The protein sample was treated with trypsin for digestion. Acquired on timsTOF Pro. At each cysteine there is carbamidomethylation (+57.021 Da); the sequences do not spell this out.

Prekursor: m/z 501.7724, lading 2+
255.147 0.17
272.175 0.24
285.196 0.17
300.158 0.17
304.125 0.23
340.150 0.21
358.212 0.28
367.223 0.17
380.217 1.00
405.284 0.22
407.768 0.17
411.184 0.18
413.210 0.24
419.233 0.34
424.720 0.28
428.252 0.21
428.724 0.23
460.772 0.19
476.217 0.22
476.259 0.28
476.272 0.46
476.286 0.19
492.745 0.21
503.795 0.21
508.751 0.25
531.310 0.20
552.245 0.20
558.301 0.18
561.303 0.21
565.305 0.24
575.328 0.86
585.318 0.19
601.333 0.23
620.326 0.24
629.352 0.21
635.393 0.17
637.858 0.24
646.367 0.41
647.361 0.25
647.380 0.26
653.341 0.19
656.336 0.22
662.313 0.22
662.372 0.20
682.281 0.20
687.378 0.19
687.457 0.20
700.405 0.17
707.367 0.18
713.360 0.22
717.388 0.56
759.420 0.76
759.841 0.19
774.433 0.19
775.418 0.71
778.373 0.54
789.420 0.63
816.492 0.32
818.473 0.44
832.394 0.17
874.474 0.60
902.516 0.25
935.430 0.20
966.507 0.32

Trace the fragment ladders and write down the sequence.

The precursor m/z of 501.7724 at charge 2+ translates to a neutral mass of 1001.530 Da.

The y ladder begins at 19.018 (water plus a proton) and is read from the C-terminus:
y2 272.175: +253.157 = perhaps P + R (order unknown)
y3 419.233: +147.058 = F
y4 476.259: +57.026 = G
y5 575.328: +99.069 = V
y6 646.367: +71.039 = A
y7 775.418: +129.051 = E
y8 874.474: +99.056 = V
From the last y ion to the whole peptide (MH+): 128.06 = Q

These steps get as far as QVEAVGF{253.157}, leaving the gaps open.

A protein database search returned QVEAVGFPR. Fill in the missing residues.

Gap 253.157 -> PR (253.154)
Calculated mass 1001.529 Da; observed 1001.530 Da.

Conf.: near certain
Fragment assignments: y2+ at 272.175 | y3+ at 419.233 | y4+ at 476.259 | y5+ at 575.328 | y6+ at 646.367 | y7+ at 775.418 | y8+ at 874.474 | y2-NH3+ at 255.147 | y5-NH3+ at 558.301 | y6-NH3+ at 629.352 | b3-NH3+ at 340.150 | b4-NH3+ at 411.184 | b7-H2O+ at 713.360